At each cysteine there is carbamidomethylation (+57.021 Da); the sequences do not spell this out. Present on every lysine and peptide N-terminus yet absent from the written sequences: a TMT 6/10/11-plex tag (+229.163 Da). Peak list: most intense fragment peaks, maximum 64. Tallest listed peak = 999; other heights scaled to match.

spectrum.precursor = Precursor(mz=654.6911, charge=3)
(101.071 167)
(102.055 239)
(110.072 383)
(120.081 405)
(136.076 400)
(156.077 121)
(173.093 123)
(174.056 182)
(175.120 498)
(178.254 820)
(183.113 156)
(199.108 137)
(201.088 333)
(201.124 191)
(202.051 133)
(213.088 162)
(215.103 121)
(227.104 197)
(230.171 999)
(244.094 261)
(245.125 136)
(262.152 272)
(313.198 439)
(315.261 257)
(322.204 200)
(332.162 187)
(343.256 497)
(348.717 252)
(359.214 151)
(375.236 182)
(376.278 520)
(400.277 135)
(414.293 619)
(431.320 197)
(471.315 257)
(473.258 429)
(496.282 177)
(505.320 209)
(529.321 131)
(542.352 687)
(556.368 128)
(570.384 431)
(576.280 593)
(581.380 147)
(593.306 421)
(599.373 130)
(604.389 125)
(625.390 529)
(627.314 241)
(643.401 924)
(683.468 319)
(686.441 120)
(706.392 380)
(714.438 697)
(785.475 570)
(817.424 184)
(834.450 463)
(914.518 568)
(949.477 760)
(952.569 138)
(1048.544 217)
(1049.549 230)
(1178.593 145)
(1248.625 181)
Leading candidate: IAQTAAEVDQIW[+31.9898]LSR
Match probability: 90%
Modifications: dioxidation on W12
Molecular formula: C83[13C]4H141N22[15N]O28
Error: +4.8 ppm
Bond coverage: 14 of 14
From protein: D-lactate dehydrogenase (Cytochrome) (Dhaf_4382, B8FVI5)
Residues whose order the peaks leave open: none
Identified fragments: 230.17 is cleaved tag | 643.40 is b4 | 949.48 is y7 | 714.44 is b5 | 542.35 is b3 | 414.29 is b2 | 576.28 is y4-NH3 | 785.48 is b6 | 914.52 is b7 | 625.39 is b4-H2O | 175.12 is y1 | 343.26 is b1 | 834.45 is y6 | 593.31 is y4 | 706.39 is y5 | 201.09 is internal-AE | 262.15 is y2 | 244.09 is internal-DQ | 315.26 is a1 | 102.06 is imm. E | 1049.55 is y8 iso1 | 1048.54 is y8 | 201.12 is internal-LS | 332.16 is internal-IW[+31.9898] | 817.42 is y6-NH3 | 375.24 is y3 | 1248.63 is y10 | 101.07 is imm. Q | 183.11 is internal-LS-H2O | 245.13 is y2-NH3 | 173.09 is internal-TA | 215.10 is internal-VD | 686.44 is a5

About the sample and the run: The sample was obtained from Desulfitobacterium hafniense DCB-2. Protease used: trypsin. Precursors were fragmented using HCD; instrument: Orbitrap Fusion Lumos.